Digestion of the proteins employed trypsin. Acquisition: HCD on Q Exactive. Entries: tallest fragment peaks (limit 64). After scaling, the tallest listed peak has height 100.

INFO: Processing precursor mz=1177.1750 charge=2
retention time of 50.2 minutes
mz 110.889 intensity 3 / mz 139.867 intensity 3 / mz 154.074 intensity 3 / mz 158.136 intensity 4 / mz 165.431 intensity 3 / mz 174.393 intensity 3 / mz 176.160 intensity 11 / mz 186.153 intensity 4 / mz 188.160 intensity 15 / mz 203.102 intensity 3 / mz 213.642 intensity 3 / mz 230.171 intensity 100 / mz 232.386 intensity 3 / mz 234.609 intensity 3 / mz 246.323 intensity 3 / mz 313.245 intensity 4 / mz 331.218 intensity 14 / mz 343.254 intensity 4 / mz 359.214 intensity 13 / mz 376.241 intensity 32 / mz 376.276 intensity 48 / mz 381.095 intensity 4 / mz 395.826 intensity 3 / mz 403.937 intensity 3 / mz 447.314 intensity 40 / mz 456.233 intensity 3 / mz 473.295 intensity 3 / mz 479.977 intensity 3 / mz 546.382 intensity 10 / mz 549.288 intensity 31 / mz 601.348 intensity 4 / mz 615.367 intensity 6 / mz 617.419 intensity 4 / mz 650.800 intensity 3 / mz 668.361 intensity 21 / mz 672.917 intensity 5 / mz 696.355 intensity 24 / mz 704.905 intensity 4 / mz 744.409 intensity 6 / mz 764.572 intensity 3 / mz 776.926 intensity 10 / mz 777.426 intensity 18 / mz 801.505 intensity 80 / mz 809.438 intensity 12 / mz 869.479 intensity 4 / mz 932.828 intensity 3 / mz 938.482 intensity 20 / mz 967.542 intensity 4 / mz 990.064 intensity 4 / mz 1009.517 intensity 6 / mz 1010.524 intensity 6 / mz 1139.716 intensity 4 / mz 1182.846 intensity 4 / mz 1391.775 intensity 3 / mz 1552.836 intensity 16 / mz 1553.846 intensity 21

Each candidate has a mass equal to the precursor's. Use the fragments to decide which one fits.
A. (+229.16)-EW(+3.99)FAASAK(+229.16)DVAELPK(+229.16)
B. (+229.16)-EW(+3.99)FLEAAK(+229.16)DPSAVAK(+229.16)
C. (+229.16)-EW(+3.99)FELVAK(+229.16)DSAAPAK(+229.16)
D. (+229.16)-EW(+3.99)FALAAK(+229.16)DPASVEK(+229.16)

Candidate B: (+229.16)-EW(+3.99)FLEAAK(+229.16)DPSAVAK(+229.16).

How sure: high
Annotated peaks: 230.171 [intact tag] | 331.218 [a1] | 359.214 [b1] | 376.276 [y1] | 447.314 [y2] | 473.295 [internal-K(+229.16)D] | 546.382 [y3] | 549.288 [b2] | 615.367 [internal-AAK(+229.16)D] | 617.419 [y4] | 668.361 [a3] | 672.917 [y9^2+] | 696.355 [b3] | 776.926 [b9^2+] | 777.426 [b9^2+ isotope] | 801.505 [y6] | 809.438 [b4] | 938.482 [b5] | 1009.517 [b6] | 1010.524 [b6 isotope] | 1552.836 [b9] | 1553.846 [b9 isotope]